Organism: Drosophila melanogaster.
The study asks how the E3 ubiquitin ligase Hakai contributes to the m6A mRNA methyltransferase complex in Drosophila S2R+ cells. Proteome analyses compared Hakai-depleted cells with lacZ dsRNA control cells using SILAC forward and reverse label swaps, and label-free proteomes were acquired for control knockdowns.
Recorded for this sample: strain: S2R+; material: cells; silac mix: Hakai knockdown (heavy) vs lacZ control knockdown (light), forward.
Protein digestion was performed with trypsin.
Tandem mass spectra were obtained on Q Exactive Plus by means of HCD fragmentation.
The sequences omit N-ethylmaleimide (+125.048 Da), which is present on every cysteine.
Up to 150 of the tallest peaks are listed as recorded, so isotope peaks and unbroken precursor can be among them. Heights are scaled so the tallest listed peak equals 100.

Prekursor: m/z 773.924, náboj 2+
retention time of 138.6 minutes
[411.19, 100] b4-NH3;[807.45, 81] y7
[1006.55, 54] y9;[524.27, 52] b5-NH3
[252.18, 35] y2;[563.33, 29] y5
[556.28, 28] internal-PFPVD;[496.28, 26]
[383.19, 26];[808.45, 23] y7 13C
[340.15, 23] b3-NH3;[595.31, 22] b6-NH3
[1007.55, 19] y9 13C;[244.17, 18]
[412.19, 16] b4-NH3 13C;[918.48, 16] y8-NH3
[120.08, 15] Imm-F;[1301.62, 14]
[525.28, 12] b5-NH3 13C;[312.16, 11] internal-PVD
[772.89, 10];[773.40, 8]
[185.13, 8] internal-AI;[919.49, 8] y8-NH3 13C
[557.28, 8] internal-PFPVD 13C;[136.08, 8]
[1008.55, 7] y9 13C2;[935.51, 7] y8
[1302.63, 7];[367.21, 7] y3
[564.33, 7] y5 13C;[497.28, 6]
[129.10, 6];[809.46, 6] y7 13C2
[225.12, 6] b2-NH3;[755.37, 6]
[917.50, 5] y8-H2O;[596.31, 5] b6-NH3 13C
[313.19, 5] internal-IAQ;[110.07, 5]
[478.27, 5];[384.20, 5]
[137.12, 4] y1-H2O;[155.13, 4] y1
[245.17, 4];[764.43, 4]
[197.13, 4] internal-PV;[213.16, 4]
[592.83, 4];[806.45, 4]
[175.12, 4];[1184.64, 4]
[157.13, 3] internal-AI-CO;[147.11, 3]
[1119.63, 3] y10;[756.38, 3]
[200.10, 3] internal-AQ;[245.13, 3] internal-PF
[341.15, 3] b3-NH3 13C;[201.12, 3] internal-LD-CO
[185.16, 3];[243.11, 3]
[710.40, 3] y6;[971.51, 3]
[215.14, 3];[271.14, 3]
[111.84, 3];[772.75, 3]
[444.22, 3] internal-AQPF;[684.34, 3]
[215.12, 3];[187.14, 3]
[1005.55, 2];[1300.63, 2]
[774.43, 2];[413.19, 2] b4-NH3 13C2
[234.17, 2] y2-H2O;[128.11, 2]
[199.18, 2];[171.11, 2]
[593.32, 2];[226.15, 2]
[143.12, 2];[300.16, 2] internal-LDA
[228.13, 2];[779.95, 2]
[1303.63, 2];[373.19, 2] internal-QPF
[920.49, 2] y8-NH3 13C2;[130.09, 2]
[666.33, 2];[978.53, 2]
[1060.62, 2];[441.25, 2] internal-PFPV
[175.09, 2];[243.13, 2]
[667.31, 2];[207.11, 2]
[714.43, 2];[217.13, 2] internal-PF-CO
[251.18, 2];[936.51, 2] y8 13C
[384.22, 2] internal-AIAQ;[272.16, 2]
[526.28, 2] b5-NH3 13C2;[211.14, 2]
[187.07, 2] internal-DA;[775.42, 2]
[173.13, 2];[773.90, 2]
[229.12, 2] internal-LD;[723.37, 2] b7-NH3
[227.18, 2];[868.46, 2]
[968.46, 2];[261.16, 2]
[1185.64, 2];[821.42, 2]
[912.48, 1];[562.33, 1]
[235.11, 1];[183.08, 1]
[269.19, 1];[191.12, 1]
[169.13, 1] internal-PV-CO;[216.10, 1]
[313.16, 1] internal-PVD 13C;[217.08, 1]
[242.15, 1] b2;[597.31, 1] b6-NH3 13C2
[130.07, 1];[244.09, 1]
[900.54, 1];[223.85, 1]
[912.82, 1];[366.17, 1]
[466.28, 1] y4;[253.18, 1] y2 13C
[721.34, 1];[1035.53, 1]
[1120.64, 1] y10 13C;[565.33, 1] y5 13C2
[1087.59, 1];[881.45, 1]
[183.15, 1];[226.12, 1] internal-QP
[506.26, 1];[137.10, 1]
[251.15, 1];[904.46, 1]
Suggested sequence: QLDAIAQPFPVDPK[Label:13C(6)15N(2)]
Estimated probability: 99%
Modifications: a heavy SILAC label on K14; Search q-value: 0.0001; Precursor neutral mass: 1545.833 Da; Order taken from the database: Q1-L2, D3-A4